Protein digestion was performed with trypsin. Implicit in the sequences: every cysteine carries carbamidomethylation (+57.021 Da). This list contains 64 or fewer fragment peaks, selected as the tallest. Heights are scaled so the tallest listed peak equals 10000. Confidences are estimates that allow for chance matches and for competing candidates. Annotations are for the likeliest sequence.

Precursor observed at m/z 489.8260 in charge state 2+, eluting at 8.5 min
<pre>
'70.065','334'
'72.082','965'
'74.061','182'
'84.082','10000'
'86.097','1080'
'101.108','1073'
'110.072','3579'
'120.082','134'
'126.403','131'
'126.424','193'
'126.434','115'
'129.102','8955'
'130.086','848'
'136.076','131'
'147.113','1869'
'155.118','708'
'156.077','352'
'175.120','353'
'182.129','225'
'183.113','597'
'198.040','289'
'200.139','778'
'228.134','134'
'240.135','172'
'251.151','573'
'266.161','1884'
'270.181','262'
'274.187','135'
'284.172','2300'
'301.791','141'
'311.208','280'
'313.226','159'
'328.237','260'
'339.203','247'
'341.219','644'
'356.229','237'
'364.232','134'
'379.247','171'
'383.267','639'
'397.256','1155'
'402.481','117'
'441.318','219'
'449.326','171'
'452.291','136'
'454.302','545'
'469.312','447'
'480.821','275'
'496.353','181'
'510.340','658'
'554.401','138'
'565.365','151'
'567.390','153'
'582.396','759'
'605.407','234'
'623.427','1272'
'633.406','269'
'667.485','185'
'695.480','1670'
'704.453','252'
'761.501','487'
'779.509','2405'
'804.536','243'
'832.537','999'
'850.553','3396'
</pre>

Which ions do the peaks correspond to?
y1 +K at 147.11, y2 +H at 284.17, y3 +L at 397.26, y4 +I at 510.34, y5 +I at 623.43, y7 +GV at 779.51, y8 +A at 850.55, b2 +KA at 200.14, b4 +GV at 356.23, b5 +I at 469.31, b6 +I at 582.40, b7 +L at 695.48, b8 +H at 832.54, y1-18 at 129.10, y1-17 at 130.09, y2-18 at 266.16, y3-18 at 379.25, b2-18 at 182.13, b2-17 at 183.11, b3-17 at 240.14, b4-17 at 339.20, b5-17 at 452.29, b6-17 at 565.37, a1 at 101.11, a5 at 441.32, a6 at 554.40, a7 at 667.49, precursor-18^2 at 480.82, internal AGV at 228.13, internal LH at 251.15, internal GVI at 270.18, internal AGVI at 341.22, internal ILH at 364.23, internal GVII at 383.27, immonium V at 72.08, immonium K-17 at 84.08, immonium L/I at 86.10, immonium H at 110.07

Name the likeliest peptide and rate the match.
- KAGVIILHK 99%

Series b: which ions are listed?
b2, b4, b5, b6, b7 and b8.

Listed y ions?
y1, y2, y3, y4, y5, y7 and y8.

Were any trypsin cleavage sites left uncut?
Missed cleavage count: 1; located after K1.